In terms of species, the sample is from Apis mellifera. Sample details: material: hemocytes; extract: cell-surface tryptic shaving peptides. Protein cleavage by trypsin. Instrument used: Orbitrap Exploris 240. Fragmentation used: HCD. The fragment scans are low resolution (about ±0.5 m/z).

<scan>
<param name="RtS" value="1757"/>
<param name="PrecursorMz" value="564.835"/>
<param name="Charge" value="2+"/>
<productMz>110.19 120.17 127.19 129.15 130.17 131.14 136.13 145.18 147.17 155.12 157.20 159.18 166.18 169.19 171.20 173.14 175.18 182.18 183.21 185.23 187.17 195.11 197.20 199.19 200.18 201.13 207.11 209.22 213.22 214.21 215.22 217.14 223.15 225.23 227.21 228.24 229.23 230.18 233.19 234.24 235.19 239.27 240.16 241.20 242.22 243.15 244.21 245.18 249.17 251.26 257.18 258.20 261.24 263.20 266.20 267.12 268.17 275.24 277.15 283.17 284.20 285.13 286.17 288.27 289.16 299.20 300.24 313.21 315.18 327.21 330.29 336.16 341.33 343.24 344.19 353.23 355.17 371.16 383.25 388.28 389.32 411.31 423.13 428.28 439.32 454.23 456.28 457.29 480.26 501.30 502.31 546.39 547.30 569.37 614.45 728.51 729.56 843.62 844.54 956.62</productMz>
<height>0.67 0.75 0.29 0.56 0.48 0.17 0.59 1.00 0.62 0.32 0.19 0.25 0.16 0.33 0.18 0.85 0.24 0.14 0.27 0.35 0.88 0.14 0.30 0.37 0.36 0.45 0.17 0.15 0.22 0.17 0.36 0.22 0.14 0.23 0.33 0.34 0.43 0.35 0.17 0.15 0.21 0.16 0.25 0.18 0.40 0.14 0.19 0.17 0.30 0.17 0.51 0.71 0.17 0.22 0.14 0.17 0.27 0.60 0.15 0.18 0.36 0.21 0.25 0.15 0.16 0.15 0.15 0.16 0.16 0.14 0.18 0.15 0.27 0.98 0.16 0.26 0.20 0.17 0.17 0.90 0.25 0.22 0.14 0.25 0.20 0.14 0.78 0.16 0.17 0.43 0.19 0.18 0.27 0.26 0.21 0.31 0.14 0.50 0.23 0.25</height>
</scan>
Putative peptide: ATLDNLIIQK (secure)
Modifications: none
Theoretical neutral mass: 1127.6550 Da
Cleavages seen: 8 of 9
From protein: Uncharacterized protein LOC552843 (LOC552843, A0A7M7RDU4)
Position in protein: 426-435
Taxon: Apis mellifera
Measured neutral mass: 1127.655 Da
Stretches of unproven order: A1-T2
Fragment assignments: y1-H2O 129.15, a2 145.18, y1 147.17, b2-H2O 155.12, b2 173.14, y2-H2O 257.18, a3 258.20, b3-H2O 268.17, y2 275.24, b3 286.17, b4-H2O 383.25, y3 388.28, y3 13C 389.32, y4 501.30, y4 13C 502.31, y5 614.45, y6 728.51, y6 13C 729.56, y7 843.62, y7 13C 844.54, y8 956.62